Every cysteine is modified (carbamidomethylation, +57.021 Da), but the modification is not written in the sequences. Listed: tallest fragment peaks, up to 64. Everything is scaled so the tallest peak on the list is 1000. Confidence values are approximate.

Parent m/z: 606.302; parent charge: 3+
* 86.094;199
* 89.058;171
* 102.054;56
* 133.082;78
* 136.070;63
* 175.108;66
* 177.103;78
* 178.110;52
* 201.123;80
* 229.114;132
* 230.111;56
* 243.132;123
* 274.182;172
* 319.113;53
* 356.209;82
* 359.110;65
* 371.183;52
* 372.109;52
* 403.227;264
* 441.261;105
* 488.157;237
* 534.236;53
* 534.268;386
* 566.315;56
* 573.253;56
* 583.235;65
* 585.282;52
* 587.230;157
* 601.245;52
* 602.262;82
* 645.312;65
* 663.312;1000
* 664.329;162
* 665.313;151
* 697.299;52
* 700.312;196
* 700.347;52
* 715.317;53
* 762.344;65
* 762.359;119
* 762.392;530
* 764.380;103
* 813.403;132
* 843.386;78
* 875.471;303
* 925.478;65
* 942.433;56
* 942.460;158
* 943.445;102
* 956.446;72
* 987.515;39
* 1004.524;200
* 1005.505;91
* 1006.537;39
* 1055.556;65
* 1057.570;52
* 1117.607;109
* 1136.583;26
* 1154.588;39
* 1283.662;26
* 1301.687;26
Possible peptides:
1) VDDQELLELVEMEVR (confidence 99%)
Modified residues: none
Chemical formula: C77H129N19O29S
Calculated mass: 1815.8924 Da
Intensity explained: 52%
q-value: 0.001
Measured neutral mass: 1815.884 Da
Fragment assignments:
86.094 immonium L/I
102.054 immonium E
243.132 int(EL)
403.227 y3
534.268 y4
587.230 b5
645.312 y5-H2O
663.312 y5
700.312 b6
762.392 y6
813.403 b7
875.471 y7
942.433 b8
1004.524 y8
1117.607 y9
1136.583 b10-H2O
1154.588 b10
1283.662 b11

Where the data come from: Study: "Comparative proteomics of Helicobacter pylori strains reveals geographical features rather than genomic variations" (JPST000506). Sample details: organism: Helicobacter pylori. enzyme=trypsin.